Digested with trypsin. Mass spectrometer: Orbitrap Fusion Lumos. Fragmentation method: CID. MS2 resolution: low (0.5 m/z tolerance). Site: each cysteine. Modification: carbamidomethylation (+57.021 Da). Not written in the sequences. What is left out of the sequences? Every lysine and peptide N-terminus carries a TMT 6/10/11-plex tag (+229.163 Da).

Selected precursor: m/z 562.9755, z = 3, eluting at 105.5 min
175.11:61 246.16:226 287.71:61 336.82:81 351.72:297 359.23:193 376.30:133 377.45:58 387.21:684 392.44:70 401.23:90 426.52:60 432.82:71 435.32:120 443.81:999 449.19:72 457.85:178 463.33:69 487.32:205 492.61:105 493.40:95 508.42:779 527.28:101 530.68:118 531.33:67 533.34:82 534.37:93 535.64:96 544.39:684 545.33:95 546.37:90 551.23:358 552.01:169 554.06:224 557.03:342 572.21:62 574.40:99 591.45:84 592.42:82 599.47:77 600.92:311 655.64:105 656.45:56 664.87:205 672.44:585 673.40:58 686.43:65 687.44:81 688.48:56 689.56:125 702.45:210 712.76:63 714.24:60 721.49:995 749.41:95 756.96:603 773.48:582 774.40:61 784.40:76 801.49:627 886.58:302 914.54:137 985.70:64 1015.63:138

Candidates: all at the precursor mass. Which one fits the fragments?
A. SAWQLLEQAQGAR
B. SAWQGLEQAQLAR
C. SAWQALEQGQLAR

C. Counting the matched b and y ions gives 7 for A, 10 for B and 19 for C.

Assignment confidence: 0.99
Labelled peaks: y1 (175.11); y2 (246.16); b3++ (287.71); y6++ (336.82); y3 (359.23); y7-H2O++ (392.44); y7++ (401.23); b6++ (443.81); y8++ (457.85); y4 (487.32); b7++ (508.42); y5 (544.39); y5 isotope (545.33); precursor-H2O+++ (557.03); b3 (574.40); b9++ (600.92); b10++ (664.87); y6 (672.44); y6 isotope (673.40); b4 (702.45); b11++ (721.49); b12++ (756.96); b5 (773.48); b5 isotope (774.40); y7 (801.49); b6 (886.58); y8 (914.54); y9 (985.70); b7 (1015.63)